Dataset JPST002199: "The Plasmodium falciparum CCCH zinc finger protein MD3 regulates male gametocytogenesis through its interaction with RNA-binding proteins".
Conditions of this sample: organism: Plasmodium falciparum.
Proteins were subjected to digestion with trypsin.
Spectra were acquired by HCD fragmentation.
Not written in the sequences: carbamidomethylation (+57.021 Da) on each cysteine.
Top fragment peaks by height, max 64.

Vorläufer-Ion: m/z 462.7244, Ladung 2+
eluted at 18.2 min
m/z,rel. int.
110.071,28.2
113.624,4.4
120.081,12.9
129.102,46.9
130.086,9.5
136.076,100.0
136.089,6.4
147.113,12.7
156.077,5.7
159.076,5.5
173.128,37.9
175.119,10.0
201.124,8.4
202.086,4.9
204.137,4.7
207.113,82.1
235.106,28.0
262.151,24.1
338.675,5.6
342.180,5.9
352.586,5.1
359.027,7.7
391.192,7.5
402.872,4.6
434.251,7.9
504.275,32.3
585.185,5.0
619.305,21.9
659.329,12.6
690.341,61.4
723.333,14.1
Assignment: AYADIESR
Reliability: very strong
Monoisotopic mass: 923.4349 Da
Share of listed intensity explained: 59%
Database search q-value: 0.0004
Order not shown by the fragments: A1-Y2
Fragment ions: imm(Y) (136.076) | y1 (175.119) | a2 (207.113) | b2 (235.106) | y2 (262.151) | y3 (391.192) | y4 (504.275) | y5 (619.305) | y6 (690.341)